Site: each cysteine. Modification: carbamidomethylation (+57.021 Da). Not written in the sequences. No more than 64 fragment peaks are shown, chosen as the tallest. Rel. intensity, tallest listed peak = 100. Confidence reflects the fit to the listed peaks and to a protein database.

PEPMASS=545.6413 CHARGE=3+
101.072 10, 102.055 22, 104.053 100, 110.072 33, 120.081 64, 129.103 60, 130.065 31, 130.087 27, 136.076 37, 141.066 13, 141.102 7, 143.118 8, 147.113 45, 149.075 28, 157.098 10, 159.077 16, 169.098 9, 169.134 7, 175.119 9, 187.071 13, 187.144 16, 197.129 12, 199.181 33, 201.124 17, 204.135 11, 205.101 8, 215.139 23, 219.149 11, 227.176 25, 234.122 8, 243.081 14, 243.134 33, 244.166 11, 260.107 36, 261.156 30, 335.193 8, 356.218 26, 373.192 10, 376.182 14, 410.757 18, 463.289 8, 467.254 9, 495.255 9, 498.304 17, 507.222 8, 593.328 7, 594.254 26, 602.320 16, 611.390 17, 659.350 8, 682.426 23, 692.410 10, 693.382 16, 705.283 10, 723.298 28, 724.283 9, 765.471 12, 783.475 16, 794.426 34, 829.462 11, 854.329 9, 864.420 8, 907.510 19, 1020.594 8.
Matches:
* MQLLEIITTEKTSK [high]
PTMs: none
Formula: C71H127N17O24S
Error: +3.7 ppm
Intensity explained: 35%
Backbone bonds with an ion: 9 of 13
Source protein: Trifunctional enzyme subunit alpha, mitochondrial (HADHA, P40939)
Neutral mass: 1633.902 Da
Matched peaks:
101.072	imm. Q
102.055	imm. E
104.053	imm. M
129.103	y1-H2O
130.087	y1-NH3
147.113	y1
243.081	b2-NH3
260.107	b2
335.193	y3
356.218	internal LLE
373.192	b3
463.289	y4
693.382	y6
794.426	y7
907.510	y8
1020.594	y9

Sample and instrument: Source species: Homo sapiens. Experimental condition: method: Q Exactive, LC-MS/MS. Digestion was done with trypsin. The fragmentation method was HCD.